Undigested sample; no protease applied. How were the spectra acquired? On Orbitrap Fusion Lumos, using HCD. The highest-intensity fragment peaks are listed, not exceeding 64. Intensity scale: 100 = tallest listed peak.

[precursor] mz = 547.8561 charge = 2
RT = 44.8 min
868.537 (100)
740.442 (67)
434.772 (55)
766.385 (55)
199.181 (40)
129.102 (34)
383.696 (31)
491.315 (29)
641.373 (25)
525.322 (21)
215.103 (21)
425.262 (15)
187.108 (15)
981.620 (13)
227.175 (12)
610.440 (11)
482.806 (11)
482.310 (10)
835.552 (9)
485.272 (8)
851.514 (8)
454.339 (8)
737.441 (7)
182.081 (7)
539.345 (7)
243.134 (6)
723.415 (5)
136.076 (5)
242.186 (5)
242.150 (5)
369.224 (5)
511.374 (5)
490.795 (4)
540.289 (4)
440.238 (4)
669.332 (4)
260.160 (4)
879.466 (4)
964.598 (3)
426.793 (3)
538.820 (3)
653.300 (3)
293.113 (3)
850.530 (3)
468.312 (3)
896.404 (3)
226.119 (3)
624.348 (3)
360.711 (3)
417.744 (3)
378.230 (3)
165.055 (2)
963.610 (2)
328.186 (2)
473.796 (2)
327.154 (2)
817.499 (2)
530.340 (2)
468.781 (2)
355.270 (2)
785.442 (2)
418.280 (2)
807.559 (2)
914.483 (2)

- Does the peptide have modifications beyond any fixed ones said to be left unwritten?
  No.

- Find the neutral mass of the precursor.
  1093.698 Da, which is the difference m/z − 1.00728 multiplied by 2.

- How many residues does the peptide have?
  9 residues long.

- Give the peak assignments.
  260.16 -> y2, 485.27 -> y4, 641.37 -> y5, 740.44 -> y6, 868.54 -> y7, 434.77 -> y7++, 981.62 -> y8, 491.32 -> y8++, 227.18 -> b2, 355.27 -> b3, 454.34 -> b4, 610.44 -> b5, 835.55 -> b7, 418.28 -> b7++, 963.61 -> b8, 482.31 -> b8++, 242.15 -> y2-H2O, 243.13 -> y2-NH3, 624.35 -> y5-NH3, 723.42 -> y6-NH3, 851.51 -> y7-NH3, 964.60 -> y8-NH3, 482.81 -> y8-NH3++, 473.80 -> b8-NH3++, 199.18 -> a2, 807.56 -> a7, 539.35 -> parent-NH3++, 226.12 -> int PQ, 242.19 -> int LK

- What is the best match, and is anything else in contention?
  LLKVRPQQL
Probability: 0.99

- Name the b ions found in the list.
  b2, b3, b4, b5, b7 and b8.

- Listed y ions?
  y2, y4, y5, y6, y7 and y8.

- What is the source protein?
  Inter-alpha-trypsin inhibitor heavy chain H4 (ITIH4, Q14624), residues 160 to 168; number of other genes with the same peptide: 1.